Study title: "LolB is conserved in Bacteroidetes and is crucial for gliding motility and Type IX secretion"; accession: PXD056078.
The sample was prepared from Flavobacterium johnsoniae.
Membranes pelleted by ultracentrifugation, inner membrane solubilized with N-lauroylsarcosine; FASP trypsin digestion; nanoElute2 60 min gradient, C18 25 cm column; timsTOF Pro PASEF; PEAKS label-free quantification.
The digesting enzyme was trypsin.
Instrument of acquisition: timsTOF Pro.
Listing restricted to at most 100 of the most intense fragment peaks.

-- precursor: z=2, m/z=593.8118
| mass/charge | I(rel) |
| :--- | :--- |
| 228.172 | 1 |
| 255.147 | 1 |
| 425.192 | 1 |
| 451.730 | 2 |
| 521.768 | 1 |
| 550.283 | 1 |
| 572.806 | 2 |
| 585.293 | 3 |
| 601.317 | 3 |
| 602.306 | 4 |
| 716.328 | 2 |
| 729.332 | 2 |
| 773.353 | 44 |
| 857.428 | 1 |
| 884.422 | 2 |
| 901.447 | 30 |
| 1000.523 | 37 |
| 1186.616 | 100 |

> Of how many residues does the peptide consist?
Residue count: 11.

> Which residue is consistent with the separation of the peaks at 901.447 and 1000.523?
The residue mass of valine (V) is 99.068, which matches the gap of 99.076.

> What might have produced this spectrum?
SVVKGDNNTPR (99%)

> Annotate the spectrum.
1186.616 [parent], 773.353 [y7], 1000.523 [y9], 901.447 [y8], 585.293 [parent-NH3(2+)], 601.317 [y5], 884.422 [y8-NH3], 716.328 [y6], 255.147 [y2-NH3], 228.172 [internal VK]

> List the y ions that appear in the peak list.
y5, y6, y7, y8 and y9.

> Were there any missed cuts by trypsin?
1 (after K4).

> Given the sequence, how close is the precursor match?
The calculated m/z is 593.8124, so the error is -1.0 ppm.

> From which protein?
Chaperone protein DnaK (dnaK, A5FGL1), residues 90 to 100.